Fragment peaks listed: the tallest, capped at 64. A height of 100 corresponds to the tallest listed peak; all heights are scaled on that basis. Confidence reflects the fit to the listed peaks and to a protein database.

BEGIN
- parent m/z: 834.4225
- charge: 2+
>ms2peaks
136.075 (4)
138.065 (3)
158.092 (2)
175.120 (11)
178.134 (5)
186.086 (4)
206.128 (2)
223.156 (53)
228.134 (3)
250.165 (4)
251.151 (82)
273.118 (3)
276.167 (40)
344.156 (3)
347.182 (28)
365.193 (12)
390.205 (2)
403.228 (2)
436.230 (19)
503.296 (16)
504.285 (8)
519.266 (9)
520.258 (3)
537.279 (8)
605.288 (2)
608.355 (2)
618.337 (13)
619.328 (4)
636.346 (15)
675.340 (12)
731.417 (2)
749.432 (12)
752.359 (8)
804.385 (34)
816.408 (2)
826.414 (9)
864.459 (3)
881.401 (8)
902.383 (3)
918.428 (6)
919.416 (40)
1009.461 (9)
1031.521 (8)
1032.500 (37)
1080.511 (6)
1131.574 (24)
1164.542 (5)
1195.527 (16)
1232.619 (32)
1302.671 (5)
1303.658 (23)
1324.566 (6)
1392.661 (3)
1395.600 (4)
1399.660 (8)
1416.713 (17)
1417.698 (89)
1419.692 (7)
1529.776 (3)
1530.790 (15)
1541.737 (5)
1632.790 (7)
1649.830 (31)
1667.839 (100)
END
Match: HLNATVINEGDINTR at M+1
Conf.: strong, 90%
Mods: none
Elemental formula: C69H115N23O25
Calculated mass: 1665.8434 Da
Share of listed intensity explained: 49%
Cleavages seen: 13 of 14
Fragment ions:
  158.092 y1-NH3
  175.120 y1
  186.086 int NA
  223.156 a2
  228.134 int LN
  251.151 b2
  276.167 y2
  347.182 b3-H2O
  365.193 b3
  390.205 y3
  436.230 b4
  503.296 y4
  519.266 b5-H2O
  520.258 b5-NH3
  537.279 b5
  608.355 a6
  618.337 b6-H2O
  619.328 b6-NH3
  636.346 b6
  675.340 y6
  731.417 b7-H2O
  749.432 b7
  804.385 y7
  918.428 y8
  1031.521 y9
  1032.500 b10-NH3
  1302.671 y12
  1416.713 y13
  1529.776 y14
  1530.790 y14 13C

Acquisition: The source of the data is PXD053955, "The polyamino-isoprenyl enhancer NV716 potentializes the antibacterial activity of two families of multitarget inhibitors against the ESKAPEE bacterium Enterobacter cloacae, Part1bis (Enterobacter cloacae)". Organism: Enterobacter cloacae. Conditions of this sample: strain: ATCC 23355; material: cell lysate; extract: streptavidin enrichment of click-labelled proteins. The enzyme used for digestion was trypsin. Measured on Q Exactive Plus. Fragments with a clear isotope pattern were recalculated as singly charged ions.